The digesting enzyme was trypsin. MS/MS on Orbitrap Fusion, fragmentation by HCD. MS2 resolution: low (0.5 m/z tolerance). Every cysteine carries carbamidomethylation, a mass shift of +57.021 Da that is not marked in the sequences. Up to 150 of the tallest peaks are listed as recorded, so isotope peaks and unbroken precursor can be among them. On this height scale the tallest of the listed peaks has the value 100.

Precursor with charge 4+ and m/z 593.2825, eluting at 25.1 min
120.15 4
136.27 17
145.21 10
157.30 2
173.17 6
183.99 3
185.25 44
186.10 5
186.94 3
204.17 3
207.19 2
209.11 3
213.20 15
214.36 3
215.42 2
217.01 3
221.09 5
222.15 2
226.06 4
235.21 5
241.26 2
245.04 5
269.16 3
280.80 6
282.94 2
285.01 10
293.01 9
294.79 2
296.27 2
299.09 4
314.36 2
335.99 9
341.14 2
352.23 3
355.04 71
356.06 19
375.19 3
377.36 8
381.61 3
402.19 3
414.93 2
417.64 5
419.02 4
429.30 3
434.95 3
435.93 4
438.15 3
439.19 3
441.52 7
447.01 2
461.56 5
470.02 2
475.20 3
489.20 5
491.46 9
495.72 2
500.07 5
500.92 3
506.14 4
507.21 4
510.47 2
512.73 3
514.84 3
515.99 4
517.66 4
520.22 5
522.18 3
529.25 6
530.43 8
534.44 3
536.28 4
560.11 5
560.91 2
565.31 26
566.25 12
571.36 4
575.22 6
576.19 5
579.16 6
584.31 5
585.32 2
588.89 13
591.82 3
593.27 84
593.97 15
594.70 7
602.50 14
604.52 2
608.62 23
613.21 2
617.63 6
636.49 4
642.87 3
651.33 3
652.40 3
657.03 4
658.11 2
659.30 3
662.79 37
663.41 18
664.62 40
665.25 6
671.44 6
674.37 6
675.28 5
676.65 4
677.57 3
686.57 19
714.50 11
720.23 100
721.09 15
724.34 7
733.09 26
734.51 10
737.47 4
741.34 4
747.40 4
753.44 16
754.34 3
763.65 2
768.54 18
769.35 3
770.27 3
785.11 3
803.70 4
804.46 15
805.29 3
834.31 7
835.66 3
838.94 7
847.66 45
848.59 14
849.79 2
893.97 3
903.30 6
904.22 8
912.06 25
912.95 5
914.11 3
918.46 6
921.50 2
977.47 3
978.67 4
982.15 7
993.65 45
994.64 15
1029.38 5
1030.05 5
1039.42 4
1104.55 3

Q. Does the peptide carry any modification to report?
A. Modifications to report: none.

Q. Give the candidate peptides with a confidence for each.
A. IVTAYESAAHGEGESDRNPNPR
Posterior probability: 0.99

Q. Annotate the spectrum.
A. [(136.27, "immonium Y"), (185.25, "a2"), (213.20, "b2"), (377.36, "y6++"), (530.43, "b5-H2O or y15-H2O+++"), (565.31, "y16+++"), (588.89, "precursor-H2O++++"), (608.62, "y17+++"), (662.79, "y18+++ or b19+++"), (664.62, "y12++"), (686.57, "y19+++"), (720.23, "y20+++"), (733.09, "y13++"), (753.44, "y6"), (754.34, "y6 isotope"), (768.54, "y14++"), (847.66, "y16++"), (912.06, "y17++"), (993.65, "y18++")]

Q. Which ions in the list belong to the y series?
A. y6, y12, y13, y14, y16, y17, y18, y19 and y20.

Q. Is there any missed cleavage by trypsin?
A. Missed after R17; count 1.

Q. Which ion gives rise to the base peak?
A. The signal at m/z 720.23 is annotated y20+++: the last 20 residues (TAYESAAHGEGESDRNPNPR), charge 3+.